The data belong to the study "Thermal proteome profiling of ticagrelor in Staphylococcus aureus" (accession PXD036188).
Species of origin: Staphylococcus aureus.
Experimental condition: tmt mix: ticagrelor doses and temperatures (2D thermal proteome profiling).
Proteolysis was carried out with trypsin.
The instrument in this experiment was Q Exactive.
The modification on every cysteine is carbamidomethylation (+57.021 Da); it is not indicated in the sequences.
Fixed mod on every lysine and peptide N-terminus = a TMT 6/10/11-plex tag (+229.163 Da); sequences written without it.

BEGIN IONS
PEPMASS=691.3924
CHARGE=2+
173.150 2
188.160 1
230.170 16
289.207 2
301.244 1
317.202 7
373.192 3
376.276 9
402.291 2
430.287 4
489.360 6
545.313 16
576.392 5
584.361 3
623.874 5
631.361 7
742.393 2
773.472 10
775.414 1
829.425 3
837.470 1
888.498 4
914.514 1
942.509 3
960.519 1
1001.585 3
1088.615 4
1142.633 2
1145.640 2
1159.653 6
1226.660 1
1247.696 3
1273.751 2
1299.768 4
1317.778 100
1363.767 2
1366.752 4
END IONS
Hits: {"SLDNM(ox)SLK": "99%"}
Formula: C53[13C]8H106N12[15N]2O19S; Mass error: +1.0 ppm; Matched intensity: 38%; Backbone bonds with an ion: 6 of 7; Residues whose order the peaks leave open: N4-M5
Fragment ions:
mz,ion
230.170,intact tag
289.207,a1
317.202,b1
376.276,y1
402.291,a2
430.287,b2
489.360,y2
545.313,b3
576.392,y3
742.393,b5-CH4SO
773.472,y5-CH4SO
829.425,b6-CH4SO
837.470,y5
888.498,y6-CH4SO
942.509,b7-CH4SO
1001.585,y7-CH4SO